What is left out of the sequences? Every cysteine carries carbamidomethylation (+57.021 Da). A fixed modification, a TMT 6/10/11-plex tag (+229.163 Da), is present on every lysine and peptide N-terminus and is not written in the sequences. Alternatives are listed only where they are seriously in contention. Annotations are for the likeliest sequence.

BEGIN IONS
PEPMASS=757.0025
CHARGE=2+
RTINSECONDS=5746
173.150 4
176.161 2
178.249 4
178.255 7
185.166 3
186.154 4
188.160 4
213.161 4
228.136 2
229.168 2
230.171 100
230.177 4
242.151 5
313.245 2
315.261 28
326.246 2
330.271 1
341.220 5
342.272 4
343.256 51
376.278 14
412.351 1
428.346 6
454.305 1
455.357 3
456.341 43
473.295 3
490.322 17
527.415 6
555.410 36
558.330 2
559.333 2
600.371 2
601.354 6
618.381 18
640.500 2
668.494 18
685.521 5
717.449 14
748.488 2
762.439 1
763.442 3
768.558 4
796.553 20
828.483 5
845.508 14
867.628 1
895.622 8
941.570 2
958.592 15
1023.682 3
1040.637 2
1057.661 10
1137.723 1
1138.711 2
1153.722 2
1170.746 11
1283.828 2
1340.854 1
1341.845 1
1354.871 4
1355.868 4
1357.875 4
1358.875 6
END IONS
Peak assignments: y1 (376.278), y2 (490.322), y3 (618.381), y4 (717.449), y5 (845.508), y6 (958.592), y7 (1057.661), y8 (1170.746), b1 (343.256), b2 (456.341), b3 (555.410), b4 (668.494), b5 (796.553), b6 (895.622), b7 (1023.682), b8 (1137.723), y2-NH3 (473.295), y3-H2O (600.371), y3-NH3 (601.354), y5-NH3 (828.483), y6-NH3 (941.570), y7-NH3 (1040.637), y8-NH3 (1153.722), a1 (315.261), a2 (428.346), a3 (527.415), a4 (640.500), a5 (768.558), a6 (867.628), prec-NH3^2 (748.488), internal-IV-CO (185.166), internal-IV (213.161), internal-QV (228.136), internal-LQ (242.151), internal-IVL (326.246), internal-VLQ (341.220), internal-IVLQ (454.305), intact tag (230.171)
Candidate peptides: {"IIVLQVQNK": "99%"}
Chemical formula: C64[13C]8H127N15[15N]2O17
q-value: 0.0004
Neutral mass: 1511.990 Da
Residues the ladder does not order: none

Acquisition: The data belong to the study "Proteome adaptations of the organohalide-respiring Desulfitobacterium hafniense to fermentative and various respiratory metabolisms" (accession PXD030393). Source organism: Desulfitobacterium hafniense DCB-2. The sample: strain: DCB-2; material: cells; extract: OFF-Gel peptide fraction; fraction: 12. Digest: trypsin. The instrument was Orbitrap Fusion Lumos, and the fragmentation method was HCD.